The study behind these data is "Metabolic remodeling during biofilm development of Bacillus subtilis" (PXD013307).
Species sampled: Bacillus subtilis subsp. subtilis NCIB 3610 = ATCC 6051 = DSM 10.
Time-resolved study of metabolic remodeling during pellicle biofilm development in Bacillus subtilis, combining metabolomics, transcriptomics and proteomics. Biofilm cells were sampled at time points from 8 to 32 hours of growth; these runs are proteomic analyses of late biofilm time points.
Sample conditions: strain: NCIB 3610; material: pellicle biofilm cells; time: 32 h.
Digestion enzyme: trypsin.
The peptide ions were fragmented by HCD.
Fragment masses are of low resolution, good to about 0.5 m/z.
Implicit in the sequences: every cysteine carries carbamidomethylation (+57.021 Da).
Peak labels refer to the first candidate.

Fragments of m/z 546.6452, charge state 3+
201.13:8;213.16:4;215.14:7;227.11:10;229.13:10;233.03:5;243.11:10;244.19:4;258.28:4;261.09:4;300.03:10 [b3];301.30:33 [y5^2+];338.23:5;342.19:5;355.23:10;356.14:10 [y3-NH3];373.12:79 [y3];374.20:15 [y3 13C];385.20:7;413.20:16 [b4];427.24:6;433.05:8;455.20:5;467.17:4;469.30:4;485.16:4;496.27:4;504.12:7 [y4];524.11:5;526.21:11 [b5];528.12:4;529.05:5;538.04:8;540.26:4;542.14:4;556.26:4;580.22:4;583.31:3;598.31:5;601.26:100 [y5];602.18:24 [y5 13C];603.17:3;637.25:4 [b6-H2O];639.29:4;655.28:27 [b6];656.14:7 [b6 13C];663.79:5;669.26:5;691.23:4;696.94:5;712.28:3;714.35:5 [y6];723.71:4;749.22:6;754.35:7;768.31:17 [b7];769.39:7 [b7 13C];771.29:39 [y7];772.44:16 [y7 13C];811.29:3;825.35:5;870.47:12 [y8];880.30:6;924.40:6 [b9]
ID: AVELLELVGIPMPEK
Confidence: confident
Modified residues: none; Formula: C75H128N16O22S; Calculated monoisotopic mass: 1636.9110 Da; Mass error: +1.7 ppm; Intensity explained: 65%; Cleavages seen: 10 of 14; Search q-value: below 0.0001